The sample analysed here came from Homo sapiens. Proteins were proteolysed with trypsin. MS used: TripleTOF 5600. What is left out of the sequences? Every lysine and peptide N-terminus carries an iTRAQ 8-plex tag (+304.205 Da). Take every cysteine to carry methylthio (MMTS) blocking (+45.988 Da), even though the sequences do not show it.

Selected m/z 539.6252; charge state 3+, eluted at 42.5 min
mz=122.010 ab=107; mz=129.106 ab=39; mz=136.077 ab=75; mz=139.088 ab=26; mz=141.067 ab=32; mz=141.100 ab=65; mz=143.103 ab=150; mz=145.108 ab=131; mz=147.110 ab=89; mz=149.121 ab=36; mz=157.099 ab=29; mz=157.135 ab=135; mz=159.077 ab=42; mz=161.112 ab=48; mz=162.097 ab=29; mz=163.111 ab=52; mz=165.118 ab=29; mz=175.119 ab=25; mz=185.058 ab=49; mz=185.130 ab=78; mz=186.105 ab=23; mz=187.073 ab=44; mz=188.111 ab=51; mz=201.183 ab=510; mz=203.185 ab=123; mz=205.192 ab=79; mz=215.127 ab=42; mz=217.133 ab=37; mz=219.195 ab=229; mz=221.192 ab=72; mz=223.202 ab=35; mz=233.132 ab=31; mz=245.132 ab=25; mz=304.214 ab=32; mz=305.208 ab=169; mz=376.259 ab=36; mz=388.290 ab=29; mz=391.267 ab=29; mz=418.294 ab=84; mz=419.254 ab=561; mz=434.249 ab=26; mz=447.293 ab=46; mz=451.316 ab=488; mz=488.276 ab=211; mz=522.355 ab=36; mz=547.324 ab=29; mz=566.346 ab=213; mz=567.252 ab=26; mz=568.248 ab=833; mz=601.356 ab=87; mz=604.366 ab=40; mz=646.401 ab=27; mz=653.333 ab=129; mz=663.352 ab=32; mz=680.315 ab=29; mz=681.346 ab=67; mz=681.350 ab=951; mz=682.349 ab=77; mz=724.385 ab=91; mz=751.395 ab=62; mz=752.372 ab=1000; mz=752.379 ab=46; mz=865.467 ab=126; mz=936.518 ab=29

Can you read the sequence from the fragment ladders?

Precursor at m/z 539.6252 and 3+, hence neutral mass 1615.854 Da.

Take water plus a proton (19.018) as the start and read the y series from the C-terminus:
y1 451.316: +432.298 = K(+304.21)
y2 566.346: +115.030 = D
y? 936.518: +370.172 = a gap that this step does not resolve
From the end of the y ladder to the whole peptide (MH+): 680.34 = a gap that this step does not resolve

b series from the N-terminal end, starting value H+ (1.007):
b1 419.254: +418.247 = N with the terminal +304.21
b2 568.248: +148.994 = C(+45.99)
b3 681.346: +113.098 = L/I
b4 752.372: +71.026 = A
b5 865.467: +113.095 = L/I

b 865.467 plus y 566.346 differs from the neutral mass plus two protons by 186.06 = a gap (could be A + D, or E + G, in either order)

From these steps alone: NCLAL(186.06 Da)DK. Each L may be isoleucine.

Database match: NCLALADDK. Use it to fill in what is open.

Gap 186.06 -> AD (186.064)
The whole peptide comes to 1615.852 Da, against 1615.854 measured.

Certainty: 0.99
Explained peaks: y1 = 451.32; y2 = 566.35; y6 = 936.52; b1 = 419.25; b2 = 568.25; b3 = 681.35; b4 = 752.37; b5 = 865.47; y3-H2O = 663.35; a1 = 391.27; a3 = 653.33; internal-AD-CO = 159.08; internal-AD = 187.07